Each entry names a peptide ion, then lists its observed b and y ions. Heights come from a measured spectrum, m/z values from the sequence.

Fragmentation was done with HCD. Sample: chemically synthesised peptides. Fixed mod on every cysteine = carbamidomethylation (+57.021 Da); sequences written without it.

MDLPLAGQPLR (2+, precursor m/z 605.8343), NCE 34
175.1190	562	y1
247.0747	999	b2
288.2030	75	y2
360.1588	77	b3
426.2585	85	y8++
570.3358	81	y5
641.3729	168	y6
754.4570	60	y7
851.5098	228	y8

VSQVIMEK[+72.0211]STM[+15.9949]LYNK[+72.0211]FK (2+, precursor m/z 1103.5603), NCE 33
147.1128	80	y1
294.1812	120	y2
315.1663	999	b3
414.2347	433	b4
494.2973	278	y3
527.3188	97	b5
608.3402	422	y4
771.4036	337	y5
884.4876	160	y6
1132.5707	175	y8
1219.6028	302	y9
1419.7189	237	y10
1548.7615	256	y11
1679.8019	252	y12

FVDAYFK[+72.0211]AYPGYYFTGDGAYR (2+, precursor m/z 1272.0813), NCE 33
175.1190	85	y1
247.1441	62	b2
338.1823	22	y2
362.1711	199	b3
409.2194	17	y3
433.2082	101	b4
466.2408	625	y4
581.2678	22	y5
596.2715	53	b5
638.2892	50	y6
739.3369	58	y7
743.3399	18	b6
886.4053	84	y8
943.4560	11	b7
1014.4931	19	b8
1049.4686	90	y9
1212.5320	29	y10
1269.5535	76	y11
1366.6062	999	y12
1529.6696	259	y13
1600.7067	277	y14
1800.8228	104	y15
1947.8912	65	y16

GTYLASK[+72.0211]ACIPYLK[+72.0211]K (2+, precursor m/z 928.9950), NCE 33
147.1128	122	y1
159.0764	20	b2
322.1397	167	b3
347.2289	271	y2
435.2238	87	b4
460.3130	156	y3
506.2609	55	b5
593.2930	21	b6
623.3763	48	y4
720.4291	999	y5
793.4091	28	b7
833.5131	92	y6
864.4462	33	b8
1234.6136	23	b11

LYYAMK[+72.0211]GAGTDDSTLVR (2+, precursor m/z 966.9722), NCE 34
175.1190	198	y1
274.1874	49	y2
277.1547	386	b2
387.2714	38	y3
440.2180	242	b3
488.3191	20	y4
511.2551	107	b4
575.3511	313	y5
646.3281	20	y12++
690.3781	209	y6
805.4050	49	y7
906.4527	83	y8
963.4742	398	y9
1034.5112	209	y10
1091.5327	999	y11
1291.6488	361	y12
1422.6893	242	y13
1493.7264	152	y14
1656.7898	51	y15

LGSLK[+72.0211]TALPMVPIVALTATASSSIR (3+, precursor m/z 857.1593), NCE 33
171.1128	370	b2
175.1190	999	y1
258.1448	641	b3
288.2030	377	y2
371.2289	664	b4
571.3450	183	b5
672.3926	206	b6
743.4298	290	b7
743.4354	290	y15++
856.5139	306	b8
857.4820	446	y17++
949.5426	96	y19++
1006.5527	125	y10
1176.6583	87	y12

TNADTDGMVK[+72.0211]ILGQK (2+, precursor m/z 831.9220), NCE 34
147.1128	227	y1
216.0979	999	b2
275.1714	50	y2
287.1350	248	b3
332.1928	558	y3
402.1619	147	b4
445.2769	676	y4
503.2096	53	b5
558.3610	488	y5
675.2580	45	b7
758.4771	624	y6
806.2985	46	b8
857.5455	368	y7
988.5859	123	y8
1045.6074	486	y9
1160.6344	346	y10
1261.6820	296	y11
1376.7090	260	y12
1447.7461	201	y13

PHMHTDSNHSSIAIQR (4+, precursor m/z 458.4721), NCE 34
175.1190	421	y1
235.1190	581	b2
252.1128	98	b4++
303.1775	346	y2
353.1471	103	b9+++
360.1501	89	b6++
366.1594	88	b3
382.1578	41	b10+++
403.6661	74	b7++
416.2616	372	y3
456.2565	60	y8++
460.6876	84	b8++
487.2987	999	y4
503.2184	48	b4
529.2170	79	b9++
600.3828	343	y5
614.3074	46	y11++
664.8313	72	y12++
687.4148	579	y6
733.3608	47	y13++
774.4468	434	y7
806.3250	47	b7
911.5057	39	y8
920.3679	125	b8

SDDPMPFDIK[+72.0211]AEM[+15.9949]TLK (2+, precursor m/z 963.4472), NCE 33
147.1128	190	y1
203.0663	107	b2
260.1969	75	y2
318.0932	683	b3
361.2445	68	y3
415.1460	999	b4
508.2799	136	y4
546.1865	173	b5
637.3225	168	y5
690.8576	380	y11++
708.3597	371	y6
790.3076	46	b7
908.4758	381	y7
1018.4186	34	b9
1021.5598	178	y8
1136.5868	326	y9
1283.6552	157	y10
1380.7079	863	y11
1511.7484	54	y12